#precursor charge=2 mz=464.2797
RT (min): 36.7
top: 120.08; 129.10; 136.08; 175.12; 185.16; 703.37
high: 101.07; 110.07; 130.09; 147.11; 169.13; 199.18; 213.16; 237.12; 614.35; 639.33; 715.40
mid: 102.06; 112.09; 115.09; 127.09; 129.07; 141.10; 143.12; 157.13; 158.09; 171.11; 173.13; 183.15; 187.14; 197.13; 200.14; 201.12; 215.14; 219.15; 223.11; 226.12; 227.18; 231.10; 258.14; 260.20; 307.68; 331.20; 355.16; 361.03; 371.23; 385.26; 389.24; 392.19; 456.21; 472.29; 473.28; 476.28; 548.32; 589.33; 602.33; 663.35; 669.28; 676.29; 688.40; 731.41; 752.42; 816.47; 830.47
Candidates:
- VLTPQELK | 0.98
PTMs: none
Molecular formula: C42H74N10O13
Calculated mass: 926.5437 Da
Intensity explained: 32%
Cleavages seen: 5 of 7
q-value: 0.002
Source protein: Probable arginine--tRNA ligase, cytoplasmic (ArgRS, Q9VXN4)
Location: 491-498
Protein's organism: Drosophila melanogaster
Observed mass: 926.545 Da
Stretches of unproven order: V1-L2, P4-Q5
Fragment ions: immonium Q 101.07, immonium E 102.06, y1-H2O 129.10, y1-NH3 130.09, y1 147.11, a2 185.16, b2 213.16, y2 260.20, y5^2 307.68, internal-PQE 355.16, y3-H2O 371.23, y3 389.24, internal-TPQE 456.21, y5 614.35, y6 715.40

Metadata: Sample from Drosophila melanogaster. The peptides result from digestion with trypsin. Note that the data were acquired on Q Exactive with HCD fragmentation.